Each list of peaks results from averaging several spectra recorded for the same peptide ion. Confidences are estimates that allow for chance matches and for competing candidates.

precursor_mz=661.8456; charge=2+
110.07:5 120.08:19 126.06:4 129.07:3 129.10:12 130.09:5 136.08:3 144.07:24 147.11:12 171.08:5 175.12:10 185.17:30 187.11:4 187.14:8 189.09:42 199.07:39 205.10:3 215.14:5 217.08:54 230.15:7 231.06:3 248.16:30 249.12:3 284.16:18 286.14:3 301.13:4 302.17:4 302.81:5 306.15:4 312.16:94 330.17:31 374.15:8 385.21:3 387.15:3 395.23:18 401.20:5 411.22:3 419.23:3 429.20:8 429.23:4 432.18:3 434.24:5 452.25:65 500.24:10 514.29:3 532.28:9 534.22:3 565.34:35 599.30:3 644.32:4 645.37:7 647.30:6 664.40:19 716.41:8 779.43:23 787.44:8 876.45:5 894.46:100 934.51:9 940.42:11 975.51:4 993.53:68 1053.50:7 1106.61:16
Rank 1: DTLVDDVIGFTK, probability 99%
PTMs: none
Intensity explained: 77%
Cleavages seen: 10 of 11
Order not fixed by the main ion series: D1-T2
Assignments:
110.07 5 ?
120.08 19 F immonium
126.06 4 ?
129.07 3 ?
129.10 12 y1-H2O+
130.09 5 y1-NH3+
136.08 3 ?
144.07 24 ?
147.11 12 y1+
171.08 5 ?
175.12 10 ?
185.17 30 ?
187.11 4 ?
187.14 8 int. TL-CO
189.09 42 a2+
199.07 39 b2-H2O+
205.10 3 int. GF
215.14 5 int. TL
217.08 54 b2+
230.15 7 y2-H2O+
231.06 3 int. DD
248.16 30 y2+
249.12 3 int. FT
284.16 18 ?
286.14 3 ?
301.13 4 ?
302.17 4 a3+
302.81 5 ?
306.15 4 int. GFT
312.16 94 b3-H2O+
330.17 31 b3+
374.15 8 ?
385.21 3 int. DVIG
387.15 3 ?
395.23 18 y3+
401.20 5 ?
411.22 3 b4-H2O+
419.23 3 int. IGFT
429.20 8 int. VDDV
429.23 4 b4+
432.18 3 ?
434.24 5 y4-H2O+
452.25 65 y4+
500.24 10 ?
514.29 3 ?
532.28 9 ?
534.22 3 ?
565.34 35 y5+
599.30 3 ?
644.32 4 ?
645.37 7 ?
647.30 6 ?
664.40 19 y6+
716.41 8 ?
779.43 23 y7+
787.44 8 ?
876.45 5 y8-H2O+
894.46 100 y8+
934.51 9 ?
940.42 11 ?
975.51 4 y9-H2O+
993.53 68 y9+
1053.50 7 ?
1106.61 16 y10+

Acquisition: The material is from Escherichia coli. Fragmented by HCD.